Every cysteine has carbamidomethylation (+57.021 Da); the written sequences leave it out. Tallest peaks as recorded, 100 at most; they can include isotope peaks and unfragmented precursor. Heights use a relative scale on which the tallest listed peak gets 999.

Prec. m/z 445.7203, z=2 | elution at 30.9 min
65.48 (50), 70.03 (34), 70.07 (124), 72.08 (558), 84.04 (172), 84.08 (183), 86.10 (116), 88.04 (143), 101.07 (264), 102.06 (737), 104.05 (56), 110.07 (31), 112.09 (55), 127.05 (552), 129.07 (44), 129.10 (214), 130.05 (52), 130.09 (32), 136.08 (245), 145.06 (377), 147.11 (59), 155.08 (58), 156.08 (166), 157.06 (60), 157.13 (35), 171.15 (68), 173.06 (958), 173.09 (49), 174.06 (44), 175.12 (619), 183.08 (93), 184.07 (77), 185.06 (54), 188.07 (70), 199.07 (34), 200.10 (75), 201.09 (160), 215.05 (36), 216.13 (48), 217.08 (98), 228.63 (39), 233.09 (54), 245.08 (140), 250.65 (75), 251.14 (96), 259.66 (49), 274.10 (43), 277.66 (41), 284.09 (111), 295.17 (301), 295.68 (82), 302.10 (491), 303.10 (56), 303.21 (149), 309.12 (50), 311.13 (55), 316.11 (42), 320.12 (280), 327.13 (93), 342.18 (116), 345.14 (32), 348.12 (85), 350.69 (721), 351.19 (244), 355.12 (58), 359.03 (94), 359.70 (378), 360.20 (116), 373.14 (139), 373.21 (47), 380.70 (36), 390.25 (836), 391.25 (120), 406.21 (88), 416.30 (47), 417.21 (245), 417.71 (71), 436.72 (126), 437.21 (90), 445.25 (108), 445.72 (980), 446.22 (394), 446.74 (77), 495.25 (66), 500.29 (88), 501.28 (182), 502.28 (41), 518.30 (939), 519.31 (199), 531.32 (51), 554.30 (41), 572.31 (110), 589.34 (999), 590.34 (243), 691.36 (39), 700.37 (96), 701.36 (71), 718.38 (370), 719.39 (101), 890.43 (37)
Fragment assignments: 147.11 -> y1 +K, 518.30 -> y4 +RSQ, 259.66 -> y4++, 589.34 -> y5 +A, 295.17 -> y5++, 245.08 -> b2 +ED, 302.10 -> b3 +G, 373.14 -> b4 +A, 129.10 -> y1-H2O, 130.09 -> y1-NH3, 500.29 -> y4-H2O, 501.28 -> y4-NH3, 250.65 -> y4-H2O++, 251.14 -> y4-NH3++, 572.31 -> y5-NH3, 284.09 -> b3-H2O, 355.12 -> b4-H2O, 102.06 -> a1, 217.08 -> a2, 274.10 -> a3, 345.14 -> a4, 436.72 -> p-H2O++, 437.21 -> p-NH3++, 445.72 -> p++, 890.43 -> p, 84.04 -> immonium E-H2O, 84.08 -> immonium K-NH3, 88.04 -> immonium D, 101.07 -> immonium Q, 112.09 -> immonium R-NH3, 295.68 -> y5++ iso1, 303.10 -> b3 iso1, 446.22 -> p++ iso1, 502.28 -> y4-NH3 iso1, 519.31 -> y4 iso1, 590.34 -> y5 iso1
Match: EDGARSQK, 80%; alternatively another sequence or form, 20%

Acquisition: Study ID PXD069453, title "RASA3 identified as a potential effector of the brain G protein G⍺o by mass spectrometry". Sample organism: Mus musculus. Sample details: material: whole brain lysate immunoprecipitate; treatment: anti-Gαo IP, GTPγS; dose: 100 µM nucleotide; extract: gel plug in-gel tryptic digest. Peptides were produced with trypsin as the protease. Spectra were acquired by HCD fragmentation; the instrument was Q Exactive Plus.